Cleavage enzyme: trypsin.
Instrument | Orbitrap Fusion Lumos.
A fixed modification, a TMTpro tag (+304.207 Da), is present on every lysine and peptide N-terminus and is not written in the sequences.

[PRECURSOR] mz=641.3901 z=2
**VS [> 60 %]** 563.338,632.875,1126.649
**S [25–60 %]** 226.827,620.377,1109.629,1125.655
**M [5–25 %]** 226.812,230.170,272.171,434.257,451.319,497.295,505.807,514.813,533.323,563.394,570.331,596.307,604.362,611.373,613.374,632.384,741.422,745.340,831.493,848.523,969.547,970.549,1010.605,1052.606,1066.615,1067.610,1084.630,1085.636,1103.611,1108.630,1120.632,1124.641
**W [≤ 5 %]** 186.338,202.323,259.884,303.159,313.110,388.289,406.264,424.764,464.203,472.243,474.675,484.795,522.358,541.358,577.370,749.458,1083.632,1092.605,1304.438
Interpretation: EVAHLRPR (fairly high, 95%)
Elemental formula: C50[13C]7H97N17[15N]2O14; Calculated monoisotopic mass: 1280.7638 Da; Precursor mass error: +1.4 ppm; Explained intensity: 28%; Backbone bonds with an ion: 5 of 7; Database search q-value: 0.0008; Measured neutral mass: 1280.766 Da
Annotated peaks: 272.17 y_2; 406.26 a_1; 424.76 y_7^2; 434.26 b_1; 497.30 b_6-NH3^2; 505.81 b_6^2; 533.32 b_2; 541.36 y_4; 604.36 b_3; 632.38 precursor-H2O^2; 632.88 precursor-NH3^2; 741.42 b_4; 749.46 y_6; 831.49 y_7-NH3; 848.52 y_7; 1010.61 b_6